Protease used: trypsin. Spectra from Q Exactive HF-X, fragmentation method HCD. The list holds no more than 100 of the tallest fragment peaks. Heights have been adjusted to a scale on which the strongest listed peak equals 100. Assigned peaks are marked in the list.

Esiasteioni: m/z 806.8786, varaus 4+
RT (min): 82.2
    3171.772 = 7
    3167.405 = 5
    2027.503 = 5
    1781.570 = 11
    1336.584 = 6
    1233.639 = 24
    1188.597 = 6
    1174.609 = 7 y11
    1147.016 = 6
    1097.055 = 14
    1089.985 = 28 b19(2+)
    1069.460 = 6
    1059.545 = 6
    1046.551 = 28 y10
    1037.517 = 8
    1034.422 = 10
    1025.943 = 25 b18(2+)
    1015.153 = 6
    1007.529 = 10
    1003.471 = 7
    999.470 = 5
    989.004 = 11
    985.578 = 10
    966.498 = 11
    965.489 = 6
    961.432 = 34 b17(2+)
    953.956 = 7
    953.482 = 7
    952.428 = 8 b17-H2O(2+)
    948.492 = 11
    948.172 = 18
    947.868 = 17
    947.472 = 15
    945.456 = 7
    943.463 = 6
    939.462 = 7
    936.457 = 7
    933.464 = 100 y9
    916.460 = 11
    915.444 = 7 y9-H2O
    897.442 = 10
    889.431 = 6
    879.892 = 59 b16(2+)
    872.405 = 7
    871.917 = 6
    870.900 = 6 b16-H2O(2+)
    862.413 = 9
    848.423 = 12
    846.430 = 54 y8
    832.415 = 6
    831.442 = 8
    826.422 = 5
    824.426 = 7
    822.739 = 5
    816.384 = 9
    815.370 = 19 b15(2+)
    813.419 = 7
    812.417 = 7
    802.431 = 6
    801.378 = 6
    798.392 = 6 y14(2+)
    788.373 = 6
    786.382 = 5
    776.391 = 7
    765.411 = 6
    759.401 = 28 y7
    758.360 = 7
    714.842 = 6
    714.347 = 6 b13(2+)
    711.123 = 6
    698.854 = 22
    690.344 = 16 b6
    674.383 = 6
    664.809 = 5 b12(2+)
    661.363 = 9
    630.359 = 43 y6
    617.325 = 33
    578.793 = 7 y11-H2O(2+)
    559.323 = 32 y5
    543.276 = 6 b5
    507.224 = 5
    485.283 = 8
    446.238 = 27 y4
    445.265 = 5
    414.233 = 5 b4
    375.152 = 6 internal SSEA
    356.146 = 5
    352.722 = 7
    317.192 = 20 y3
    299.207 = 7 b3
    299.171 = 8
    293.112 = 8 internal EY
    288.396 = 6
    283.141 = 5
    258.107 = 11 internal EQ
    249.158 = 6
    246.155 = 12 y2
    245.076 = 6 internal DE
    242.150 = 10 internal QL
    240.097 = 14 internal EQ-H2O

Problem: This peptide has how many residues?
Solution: Peptide length = 29 residues.

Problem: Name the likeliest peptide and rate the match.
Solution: AKVDEFPLCGHMVSDEYEQLSSEALEAAR, secure, 99%